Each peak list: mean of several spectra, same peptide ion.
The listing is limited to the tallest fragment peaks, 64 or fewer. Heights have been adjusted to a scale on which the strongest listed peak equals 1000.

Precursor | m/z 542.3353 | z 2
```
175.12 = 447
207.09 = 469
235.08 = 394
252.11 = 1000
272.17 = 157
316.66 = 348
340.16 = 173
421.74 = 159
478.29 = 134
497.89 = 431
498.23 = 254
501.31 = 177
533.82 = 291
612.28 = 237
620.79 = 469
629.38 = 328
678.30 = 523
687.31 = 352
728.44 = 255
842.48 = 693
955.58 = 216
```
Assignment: KINVQTKPR
Confidence: 99%
PTMs: none | Elemental formula: C47H86N16O13 | Share of listed intensity explained: 38% | Source protein: UvrABC system protein C (uvrC, P0A8G0) | Protein positions: 340-348 | Species: Escherichia coli | Order not fixed by the main ion series: T6-K7
Marked peaks:
  175.12 y1
  272.17 y2
  501.31 y4
  629.38 y5
  728.44 y6
  842.48 y7
  421.74 y7++
  955.58 y8
  478.29 y8++
  533.82 p-NH3++

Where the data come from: The specimen is from Escherichia coli. Ion dissociation was performed by HCD.